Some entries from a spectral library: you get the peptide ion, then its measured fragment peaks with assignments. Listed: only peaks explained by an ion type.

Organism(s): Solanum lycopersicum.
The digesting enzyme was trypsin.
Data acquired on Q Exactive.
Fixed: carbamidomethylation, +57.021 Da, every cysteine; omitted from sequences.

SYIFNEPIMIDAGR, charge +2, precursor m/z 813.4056
120.081	379	imm F
136.076	194	imm Y
175.119	220	y1
211.145	57	PI internal
223.108	408	a2
226.084	42	NE-H2O internal
233.165	55	IF-CO internal
244.092	42	NE internal
251.103	622	b2
261.158	44	IF internal
262.120	49	FN internal
303.178	232	y3
341.147	198	NEP internal
364.187	174	b3
418.204	53	y4
531.288	63	y5
662.332	206	y6
872.464	999	y8
1001.511	214	y9
1115.553	458	y10
1262.620	468	y11
How sure: very high

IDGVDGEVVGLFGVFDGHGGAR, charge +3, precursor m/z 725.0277
120.081	755	imm F
175.119	137	y1
201.124	359	a2
229.119	590	b2
261.163	83	LF internal
272.124	186	DGV internal
286.140	999	b3
302.099	349	DGE internal
360.198	138	y4
401.167	315	VDGE internal
500.230	130	b5
554.280	640	y6
557.255	96	b6
560.273	376	y11++
645.328	135	y13++
669.309	340	y7
694.859	133	y14++
816.374	844	y8
894.927	128	y18++
972.463	860	y10
1119.535	883	y11
1232.628	154	y12
1289.641	892	y13
1388.714	185	y14
1389.722	309	y14 iso1
How sure: very high

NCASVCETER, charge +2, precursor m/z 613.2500
175.119	156	y1
275.081	424	b2
346.119	138	b3
405.209	112	y3
694.280	704	y5
793.349	176	y6
880.382	999	y7
951.421	816	y8
How sure: very high